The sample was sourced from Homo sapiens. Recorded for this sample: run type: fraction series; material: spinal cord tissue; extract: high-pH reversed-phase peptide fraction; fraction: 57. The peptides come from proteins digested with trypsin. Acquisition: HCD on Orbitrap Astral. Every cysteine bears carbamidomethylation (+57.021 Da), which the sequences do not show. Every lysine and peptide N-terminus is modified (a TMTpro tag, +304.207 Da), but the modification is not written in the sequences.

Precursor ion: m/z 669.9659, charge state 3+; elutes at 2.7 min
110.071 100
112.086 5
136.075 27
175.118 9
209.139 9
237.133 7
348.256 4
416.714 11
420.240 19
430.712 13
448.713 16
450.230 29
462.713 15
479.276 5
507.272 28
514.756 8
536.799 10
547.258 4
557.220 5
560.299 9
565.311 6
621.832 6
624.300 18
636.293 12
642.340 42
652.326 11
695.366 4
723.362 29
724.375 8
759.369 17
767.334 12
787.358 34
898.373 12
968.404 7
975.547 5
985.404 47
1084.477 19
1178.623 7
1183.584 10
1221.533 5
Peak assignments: y1 = 175.118 | y4 = 450.230 | y6 = 636.293 | y7 = 767.334 | y8 = 898.373 | y9 = 985.404 | y10 = 1084.477 | y11 = 1221.533 | b1 = 420.240 | b3 = 624.300 | b4 = 787.358 | b5++ = 462.713 | b3-CH4SO = 560.299 | b4-CH4SO = 723.362 | a4 = 759.369 | int(HV-CO) = 209.139 | int(HV) = 237.133 | imm H = 110.071 | imm R-NH3 = 112.086 | imm Y = 136.075
Match: DM(+15.99)GYHVSMMADSTSR
Confidence in the match: very strong, 99%
Mods: oxidation on M2 | Formula: C75[13C]7H131N21[15N]2O29S3 | Intensity explained: 67% | Backbone bonds with an ion: 10 of 14 | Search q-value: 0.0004 | Source protein: V-type proton ATPase catalytic subunit A (ATP6V1A, P38606) | Residues: 339-353 | Organism: Homo sapiens | Observed mass: 2006.876 Da | Residues the ladder does not order: M2-G3, A10-D11, S12-S14